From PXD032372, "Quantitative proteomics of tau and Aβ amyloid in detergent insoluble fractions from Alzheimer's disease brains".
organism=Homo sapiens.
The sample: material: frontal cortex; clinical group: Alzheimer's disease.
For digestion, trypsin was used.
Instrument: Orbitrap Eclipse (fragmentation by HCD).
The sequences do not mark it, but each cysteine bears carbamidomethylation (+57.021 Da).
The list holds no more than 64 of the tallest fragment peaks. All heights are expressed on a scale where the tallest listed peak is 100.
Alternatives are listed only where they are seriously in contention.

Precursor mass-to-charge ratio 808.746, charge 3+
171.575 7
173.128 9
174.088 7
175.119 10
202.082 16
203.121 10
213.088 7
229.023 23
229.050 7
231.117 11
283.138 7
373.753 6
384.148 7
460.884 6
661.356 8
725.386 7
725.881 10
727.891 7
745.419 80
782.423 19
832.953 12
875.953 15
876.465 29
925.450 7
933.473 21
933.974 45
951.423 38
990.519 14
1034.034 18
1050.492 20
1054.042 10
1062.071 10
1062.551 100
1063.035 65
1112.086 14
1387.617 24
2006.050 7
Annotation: 1062.551: y20²⁺ | 933.974: y17²⁺ | 876.465: y16²⁺ | 782.423: y14²⁺ | 1034.034: y19²⁺ | 202.082: b2 | 1112.086: y21²⁺ | 990.519: y18²⁺ | 832.953: y15²⁺ | 725.881: y13²⁺ | 1054.042: y20-NH3²⁺ | 175.119: y1 | 661.356: y12²⁺ | 174.088: a2 | 925.450: y17-NH3²⁺ | 283.138: b3-H2O
Leading candidate: NSVGSLDSTIEGSVISSPRPHQ[+0.9840]R (confidence 0.75)